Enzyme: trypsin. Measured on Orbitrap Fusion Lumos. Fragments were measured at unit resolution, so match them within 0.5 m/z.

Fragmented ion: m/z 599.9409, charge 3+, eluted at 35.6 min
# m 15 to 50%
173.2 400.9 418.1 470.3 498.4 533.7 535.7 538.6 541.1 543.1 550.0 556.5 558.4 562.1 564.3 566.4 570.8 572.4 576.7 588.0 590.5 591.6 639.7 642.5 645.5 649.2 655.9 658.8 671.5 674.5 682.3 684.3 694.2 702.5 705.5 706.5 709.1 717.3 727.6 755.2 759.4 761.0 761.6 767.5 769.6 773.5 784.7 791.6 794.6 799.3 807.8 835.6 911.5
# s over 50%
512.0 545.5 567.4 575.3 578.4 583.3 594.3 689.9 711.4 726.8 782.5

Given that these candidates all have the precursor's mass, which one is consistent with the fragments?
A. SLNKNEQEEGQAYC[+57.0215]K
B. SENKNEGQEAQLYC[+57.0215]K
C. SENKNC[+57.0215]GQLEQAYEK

B = SENKNEGQEAQLYC[+57.0215]K.

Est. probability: 99%
Explained peaks: y3 = 470.3; y4 = 583.3; parent-H2O^3 = 594.3; b12-H2O^2 = 655.9; b6-H2O = 684.3; b6 = 702.5; y5 = 711.4; b7 = 759.4; y6 = 782.5; y13^2 = 791.6; y7 = 911.5